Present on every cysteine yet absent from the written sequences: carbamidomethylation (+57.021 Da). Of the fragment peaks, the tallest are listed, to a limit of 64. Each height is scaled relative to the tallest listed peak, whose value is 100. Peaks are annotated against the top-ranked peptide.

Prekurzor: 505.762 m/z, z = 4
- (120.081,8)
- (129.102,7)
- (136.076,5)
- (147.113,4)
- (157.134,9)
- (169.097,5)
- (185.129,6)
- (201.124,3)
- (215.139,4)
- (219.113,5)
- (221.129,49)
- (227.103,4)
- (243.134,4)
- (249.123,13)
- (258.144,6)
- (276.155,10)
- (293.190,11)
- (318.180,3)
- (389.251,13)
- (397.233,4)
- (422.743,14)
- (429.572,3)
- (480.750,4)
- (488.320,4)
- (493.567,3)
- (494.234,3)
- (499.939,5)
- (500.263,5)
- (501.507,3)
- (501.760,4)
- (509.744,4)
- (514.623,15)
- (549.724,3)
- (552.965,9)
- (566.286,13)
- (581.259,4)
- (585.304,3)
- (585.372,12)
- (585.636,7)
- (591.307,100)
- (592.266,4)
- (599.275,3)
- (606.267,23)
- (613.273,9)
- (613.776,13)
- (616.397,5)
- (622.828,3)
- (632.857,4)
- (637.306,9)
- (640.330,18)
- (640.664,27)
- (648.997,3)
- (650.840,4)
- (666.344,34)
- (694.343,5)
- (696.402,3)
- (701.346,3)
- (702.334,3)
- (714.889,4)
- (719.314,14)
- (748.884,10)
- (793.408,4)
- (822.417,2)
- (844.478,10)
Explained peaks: imm. F (120.081); y1-H2O (129.102); y1 (147.113); TV internal (201.124); a2 (221.129); b2 (249.123); y2-H2O (258.144); y2 (276.155); prec-NH3++++ (501.507); prec-NH3++++ isotope (501.760); y13+++ (514.623); y14+++ (552.965); y15+++ (591.307); b5 (592.266); y16+++ (640.330); y16+++ isotope (640.664); y11++ (650.840); y12++ (714.889)
Match: TFDDLKIQTVKDQPDEK
Confidence: 99%
Elemental formula: C88H142N22O32
Theoretical neutral mass: 2019.0161 Da
Intensity explained: 47%
Backbone bonds with an ion: 8 of 16

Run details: Sample details: run type: standard. Ions fragmented via HCD. The peptides are synthetic standards.